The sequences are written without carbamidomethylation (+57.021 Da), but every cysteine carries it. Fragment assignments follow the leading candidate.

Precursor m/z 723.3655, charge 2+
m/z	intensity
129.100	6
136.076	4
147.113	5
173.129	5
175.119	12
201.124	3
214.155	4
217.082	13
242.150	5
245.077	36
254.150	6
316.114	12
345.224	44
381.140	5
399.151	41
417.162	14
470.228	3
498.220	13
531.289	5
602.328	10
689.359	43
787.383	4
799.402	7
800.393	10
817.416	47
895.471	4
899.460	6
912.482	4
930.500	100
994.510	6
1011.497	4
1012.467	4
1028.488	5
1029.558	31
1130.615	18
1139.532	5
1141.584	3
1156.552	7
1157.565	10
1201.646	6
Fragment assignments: 175.12 = y(1), 345.22 = y(3), 531.29 = y(5), 602.33 = y(6), 689.36 = y(7), 817.42 = y(8), 930.50 = y(9), 1130.62 = y(11), 1201.65 = y(12), 245.08 = b(2), 316.11 = b(3), 417.16 = b(4), 799.40 = y(8)-H2O, 800.39 = y(8)-NH3, 912.48 = y(9)-H2O, 399.15 = b(4)-H2O, 498.22 = b(5)-H2O, 217.08 = a(2), 173.13 = internal TV-CO, 201.12 = internal TV, 214.16 = internal LQ-CO, 242.15 = internal LQ
Match: DEATVLQSAADGIR
Est. probability: 99%
Modified residues: none; Precursor error: +0.5 ppm; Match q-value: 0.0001; Measured neutral mass: 1444.716 Da

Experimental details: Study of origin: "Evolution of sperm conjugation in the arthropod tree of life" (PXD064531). The sample: organism: Cuerna striata; material: spermatostyles (pooled from several males); extract: SDS-PAGE gel slice, in-gel tryptic digest; fraction: gel slice 3. Protease for the digest: trypsin. Which instrument? Orbitrap Fusion Lumos.